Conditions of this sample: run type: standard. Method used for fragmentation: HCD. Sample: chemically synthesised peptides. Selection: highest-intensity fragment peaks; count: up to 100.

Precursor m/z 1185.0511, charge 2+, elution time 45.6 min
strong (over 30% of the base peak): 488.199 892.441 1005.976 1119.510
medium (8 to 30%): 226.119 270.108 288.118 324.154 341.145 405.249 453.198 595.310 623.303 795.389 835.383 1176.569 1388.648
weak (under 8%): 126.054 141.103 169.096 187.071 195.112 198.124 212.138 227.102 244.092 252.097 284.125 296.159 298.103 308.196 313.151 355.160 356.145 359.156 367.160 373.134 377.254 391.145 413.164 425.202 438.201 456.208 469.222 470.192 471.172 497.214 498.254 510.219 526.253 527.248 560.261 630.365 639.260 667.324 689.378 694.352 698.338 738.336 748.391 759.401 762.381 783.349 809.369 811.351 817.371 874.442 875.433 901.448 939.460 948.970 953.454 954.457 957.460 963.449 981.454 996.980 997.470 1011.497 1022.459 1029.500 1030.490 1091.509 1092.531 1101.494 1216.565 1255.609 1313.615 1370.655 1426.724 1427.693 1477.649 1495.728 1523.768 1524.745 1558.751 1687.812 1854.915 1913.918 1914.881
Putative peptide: ADTAPPEEGLPDFHPPPLPQED [0.99]
PTMs: none
Molecular formula: C106H153N25O37
Calculated monoisotopic mass: 2368.0859 Da
Precursor error: +0.7 ppm
Bonds covered: 14 of 21
Measured neutral mass: 2368.088 Da
Order not shown by the fragments: A1-D2, P6-E7, G9-L10, P11-D12, P17-L18, Q20-D22
Interpreted peaks: internal AP-CO 141.103; internal AP 169.096; b(2) 187.071; internal PP 195.112; internal PQ-CO 198.124; internal PQ 226.119; internal PE 227.102; b(3)-H2O 270.108; b(3) 288.118; internal PPL 308.196; internal PPE 324.154; b(4)-H2O 341.145; internal PQE 355.160; internal PEE 356.145; b(4) 359.156; y(3)-H2O 373.134; y(3) 391.145; internal PPPL 405.249; internal PEEG 413.164; b(5)-H2O 438.201; internal PPEE 453.198; b(5) 456.208; y(4)-H2O 470.192; y(4)-NH3 471.172; y(4) 488.199; internal PDFH 497.214; internal PPEEG 510.219; internal PEEGL 526.253; internal PPEEGL 623.303; internal PPPLPQ 630.365; y(6) 698.338; a(8) 783.349; y(7) 795.389; b(8) 811.351; y(8)-H2O 874.442; y(8) 892.441; a(10) 953.454; y(17)++ 957.460; b(10)-H2O 963.449; b(10) 981.454; y(18)-H2O++ 996.980; y(18)-NH3++ 997.470; y(18)++ 1005.976; y(9)-H2O 1011.497; y(9) 1029.500; y(10) 1176.569; y(12)-H2O 1370.655; y(12) 1388.648; b(14) 1477.649; y(14) 1558.751; y(15) 1687.812